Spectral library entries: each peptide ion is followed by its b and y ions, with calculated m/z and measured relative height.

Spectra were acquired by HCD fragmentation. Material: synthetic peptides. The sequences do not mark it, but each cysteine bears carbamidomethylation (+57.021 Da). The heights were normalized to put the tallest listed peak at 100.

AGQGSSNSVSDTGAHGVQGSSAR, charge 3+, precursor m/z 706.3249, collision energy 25
129.07	14	b2+
257.12	17	b3+
314.15	19	b4+
401.18	15	b5+
449.73	11	y9++
477.24	6	y5+
485.25	4	y10++
488.21	5	b6+
513.76	6	y11++
564.28	44	y12++
602.25	6	b7+
605.30	14	y6+
621.79	13	y13++
665.31	84	y14++
678.79	8	b15++
707.30	35	b16++
714.84	51	y15++
756.84	4	b17++
758.36	77	y16++
761.39	12	y8+
788.35	5	b9+
815.38	71	y17++
858.90	100	y18++
898.45	7	y9+
902.41	69	y19++
930.93	61	y20++
990.41	11	b11+
994.95	9	y21++

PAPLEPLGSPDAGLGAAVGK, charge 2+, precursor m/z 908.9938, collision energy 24
147.11	2	y1+
169.10	4	b2+
204.13	7	y2+
266.15	2	b3+
303.20	4	y3+
374.24	4	y4+
379.23	9	b4+
502.30	6	y6+
508.28	59	b5+
605.33	2	b6+
655.36	12	y15++
672.40	2	y8+
718.41	6	b7+
719.88	6	y16++
743.44	5	y9+
775.43	4	b8+
824.95	100	y18++
860.47	9	y19++
862.47	7	b9+
955.52	20	y11+
1042.55	7	y12+
1074.55	3	b11+
1099.57	13	y13+
1212.66	3	y14+
1309.71	84	y15+
1438.75	8	y16+
1514.78	3	b17+
1613.85	4	b18+

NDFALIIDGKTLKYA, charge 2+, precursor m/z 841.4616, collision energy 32
230.08	57	b2+
253.12	13	y2+
377.15	100	b3+
381.21	15	y3+
448.18	78	b4+
561.27	44	b5+
595.34	5	y5+
674.35	13	b6+
723.44	9	y6+
780.46	16	y7+
895.49	26	y8+
1008.57	52	y9+
1121.66	39	y10+
1234.74	23	y11+
1301.71	7	b12+
1305.78	12	y12+

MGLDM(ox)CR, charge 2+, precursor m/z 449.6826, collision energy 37
175.12	44	y1+
189.07	74	b2+
299.11	1	y4++
302.15	8	b3+
335.15	36	y2+
355.65	3	y5++
482.18	52	y3+
597.21	100	y4+
710.30	20	y5+
767.32	83	y6+

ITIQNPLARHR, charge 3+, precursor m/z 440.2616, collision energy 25
175.12	4	y1+
215.14	12	b2+
312.18	1	y2+
375.23	3	y6++
432.25	10	y7++
496.28	31	y8++
552.82	96	y9++
603.35	100	y10++
749.45	1	y6+

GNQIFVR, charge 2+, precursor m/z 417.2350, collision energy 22
172.07	20	b2+
175.12	18	y1+
267.67	1	y4++
274.19	17	y2+
300.13	26	b3+
331.70	10	y5++
388.72	3	y6++
413.21	6	b4+
421.26	100	y3+
534.34	56	y4+
560.28	1	b5+
659.35	1	b6+
662.40	33	y5+

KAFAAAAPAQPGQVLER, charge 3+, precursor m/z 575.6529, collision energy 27
175.12	5	y1+
200.14	3	b2+
304.16	3	y2+
316.18	4	b7++
364.71	17	b8++
399.73	54	y7++
400.23	28	b9++
417.25	4	y3+
418.24	4	b4+
464.26	2	b10++
489.28	6	b5+
516.31	5	y4+
560.32	8	b6+
631.36	64	b7+
701.39	10	y6+
763.41	5	y15++
798.45	100	y7+
799.45	61	b9+
926.51	3	y8+
927.50	18	b10+

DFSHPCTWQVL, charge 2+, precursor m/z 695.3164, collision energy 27
132.10	25	y1+
231.17	67	y2+
263.10	5	b2+
359.23	6	y3+
423.17	4	b7++
487.19	11	b4+
516.21	45	b8++
580.23	48	b9++
744.28	7	b6+
845.32	39	b7+
1031.40	35	b8+
1159.46	100	b9+
1258.53	10	b10+

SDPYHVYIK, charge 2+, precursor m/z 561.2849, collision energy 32
147.11	19	y1+
203.07	15	b2+
260.20	6	y2+
300.12	3	b3+
330.20	5	y5++
350.16	1	b6++
411.73	5	y6++
423.26	10	y3+
431.69	1	b7++
460.26	100	y7++
463.18	1	b4+
517.77	8	y8++
522.33	10	y4+
600.24	3	b5+
659.39	25	y5+
699.31	5	b6+
822.45	14	y6+
862.37	6	b7+
919.50	21	y7+
975.46	2	b8+
1034.53	1	y8+

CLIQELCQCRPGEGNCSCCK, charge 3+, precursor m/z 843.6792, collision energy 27
274.12	50	b2+
387.21	25	b3+
515.26	5	b4+
644.31	6	b5+
662.76	5	y11++
742.78	11	y12++
806.81	4	y13++
886.82	29	y14++
943.37	49	y15++
1007.89	52	y16++
1071.92	89	y17++
1128.46	100	y18++
1168.42	5	y10+

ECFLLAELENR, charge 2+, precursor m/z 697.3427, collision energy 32
175.12	5	y1+
289.16	16	y2+
290.08	30	b2+
418.20	8	y3+
437.15	23	b3+
531.29	21	y4+
550.23	7	b4+
660.33	31	y5+
663.32	2	b5+
731.37	100	y6+
734.35	1	b6+
844.45	82	y7+
957.54	39	y8+
1104.60	40	y9+